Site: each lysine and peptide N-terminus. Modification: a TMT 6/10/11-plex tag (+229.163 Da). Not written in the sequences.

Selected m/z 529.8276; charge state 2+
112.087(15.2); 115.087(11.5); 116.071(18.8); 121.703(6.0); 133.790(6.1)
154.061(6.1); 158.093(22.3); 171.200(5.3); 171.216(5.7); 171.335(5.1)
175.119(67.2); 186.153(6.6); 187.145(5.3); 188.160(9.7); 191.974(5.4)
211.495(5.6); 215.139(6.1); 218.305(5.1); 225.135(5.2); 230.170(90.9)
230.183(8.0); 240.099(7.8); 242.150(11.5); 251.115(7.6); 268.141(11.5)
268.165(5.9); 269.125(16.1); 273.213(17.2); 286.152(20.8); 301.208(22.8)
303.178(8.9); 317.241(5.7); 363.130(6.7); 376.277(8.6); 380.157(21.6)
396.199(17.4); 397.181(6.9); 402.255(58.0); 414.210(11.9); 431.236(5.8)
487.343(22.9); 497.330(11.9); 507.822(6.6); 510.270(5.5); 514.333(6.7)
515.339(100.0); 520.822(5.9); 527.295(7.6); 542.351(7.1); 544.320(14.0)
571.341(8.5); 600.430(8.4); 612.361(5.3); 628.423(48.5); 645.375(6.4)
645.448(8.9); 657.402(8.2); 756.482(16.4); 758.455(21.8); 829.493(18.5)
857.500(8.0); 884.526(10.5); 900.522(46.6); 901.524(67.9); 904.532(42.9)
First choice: ATLLQQR - 0.90
Chemical formula: C43[13C]4H84N13[15N]O13
Calculated monoisotopic mass: 1057.6447 Da
Share of listed intensity explained: 57%
Backbone bonds with an ion: 6 of 6
Order not fixed by the main ion series: none
Marked peaks:
- b(3), 515.34
- tag ion, 230.17
- y(1), 175.12
- b(2), 402.26
- b(4), 628.42
- a(3), 487.34
- b(1), 301.21
- y(1)-17, 158.09
- y(6), 758.46
- y(2)-17, 286.15
- a(1), 273.21
- b(5), 756.48
- imm(R-17), 112.09
- y(4), 544.32
- y(3)-17, 414.21
- b(3)-18, 497.33
- int(LQ), 242.15
- y(2), 303.18
- a(4), 600.43
- y(5), 657.40
- y(4)-17, 527.30
- int(TL), 215.14
- p-18^2, 520.82
- y(3), 431.24
- int(TL-28), 187.15

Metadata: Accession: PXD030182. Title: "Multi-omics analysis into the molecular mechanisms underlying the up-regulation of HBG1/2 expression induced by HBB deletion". Sample organism: Homo sapiens. Sample conditions: strain: HUDEP2; material: cells; mixed conditions: wild type and HBB knockout. Proteolysis: trypsin. Peptides were fragmented with HCD and the spectra were recorded on LTQ Orbitrap.